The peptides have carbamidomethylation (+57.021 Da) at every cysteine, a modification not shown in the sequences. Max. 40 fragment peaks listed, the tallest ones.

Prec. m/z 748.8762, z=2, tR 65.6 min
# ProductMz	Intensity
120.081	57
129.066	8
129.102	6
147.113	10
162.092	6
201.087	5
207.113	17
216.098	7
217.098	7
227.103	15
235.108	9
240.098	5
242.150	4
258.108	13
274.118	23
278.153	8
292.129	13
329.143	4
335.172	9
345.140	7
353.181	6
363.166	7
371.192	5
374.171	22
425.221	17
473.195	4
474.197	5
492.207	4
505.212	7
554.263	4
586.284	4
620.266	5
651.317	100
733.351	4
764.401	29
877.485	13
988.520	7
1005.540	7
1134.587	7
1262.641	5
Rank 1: FSGAEQIIPEFMK - 0.99
Elemental formula: C69H105N15O20S
Calculated mass: 1495.7381 Da
Bonds covered: 11 of 12
Fragment annotation:
mz,ion
147.113,y1
278.153,y2
425.221,y3
554.263,y4
651.317,y5
764.401,y6
877.485,y7
1005.540,y8
1134.587,y9
1262.641,y11
235.108,b2
292.129,b3
363.166,b4
492.207,b5
620.266,b6
733.351,b7
129.102,y1-H2O
988.520,y8-NH3
217.098,b2-H2O
274.118,b3-H2O
474.197,b5-H2O
207.113,a2
335.172,a4
129.066,internal-GA
201.087,internal-AE
216.098,internal-SGA
227.103,internal-PE
240.098,internal-EQ-H2O
242.150,internal-QI
258.108,internal-EQ
329.143,internal-AEQ
345.140,internal-SGAE
353.181,internal-EQI-H2O
371.192,internal-EQI
374.171,internal-PEF
505.212,internal-PEFM
120.081,immonium F

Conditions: The peptides result from digestion with trypsin. The mass spectrometer used was Orbitrap Exploris 480, with HCD as the fragmentation method.